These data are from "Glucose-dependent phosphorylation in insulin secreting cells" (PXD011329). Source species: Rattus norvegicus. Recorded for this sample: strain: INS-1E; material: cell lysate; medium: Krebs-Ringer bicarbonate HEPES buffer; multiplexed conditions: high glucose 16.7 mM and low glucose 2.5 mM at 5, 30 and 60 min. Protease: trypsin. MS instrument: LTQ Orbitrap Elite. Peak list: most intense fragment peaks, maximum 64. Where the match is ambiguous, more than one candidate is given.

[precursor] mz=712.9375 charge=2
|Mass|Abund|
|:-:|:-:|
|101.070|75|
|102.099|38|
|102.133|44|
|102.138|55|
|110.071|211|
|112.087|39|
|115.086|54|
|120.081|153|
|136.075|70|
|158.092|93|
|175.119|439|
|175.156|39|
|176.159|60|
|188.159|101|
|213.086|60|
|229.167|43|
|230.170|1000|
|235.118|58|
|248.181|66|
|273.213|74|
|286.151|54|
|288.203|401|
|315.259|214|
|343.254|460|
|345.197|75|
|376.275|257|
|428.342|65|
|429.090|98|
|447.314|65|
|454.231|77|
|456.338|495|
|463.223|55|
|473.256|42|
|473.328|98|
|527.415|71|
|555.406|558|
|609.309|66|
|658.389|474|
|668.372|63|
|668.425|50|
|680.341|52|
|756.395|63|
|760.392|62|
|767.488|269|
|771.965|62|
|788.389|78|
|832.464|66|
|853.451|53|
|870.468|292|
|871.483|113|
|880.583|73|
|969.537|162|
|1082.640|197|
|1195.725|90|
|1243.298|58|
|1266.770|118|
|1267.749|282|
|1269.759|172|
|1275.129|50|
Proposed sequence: [TMT6plex]-LLVPDIQEIR (confidence 0.99)
PTMs: a TMT 6/10/11-plex tag on the N-terminus
Chemical formula: C62[13C]4H114N15[15N]O18
Theoretical neutral mass: 1423.8602 Da
Mass error: +0.2 ppm
Intensity explained: 60%
Source protein: Kinesin-like protein KIF1A (Kif1a, F1M4A4)
Organism: Rattus norvegicus
Order taken from the database: P4-D5, I6-E8
Interpreted peaks: 230.170 is intact tag | 555.406 is b3 | 456.338 is b2 | 658.389 is y5 | 343.254 is b1 | 175.119 is y1 | 288.203 is y2 | 870.468 is y7 | 767.488 is b5 | 315.259 is a1 | 969.537 is y8 | 158.092 is y1-NH3 | 454.231 is internal-PDIQ | 101.070 is imm(Q) | 527.415 is a3 | 428.342 is a2 | 756.395 is y6-NH3 | 213.086 is internal-PD | 112.087 is imm(R-NH3)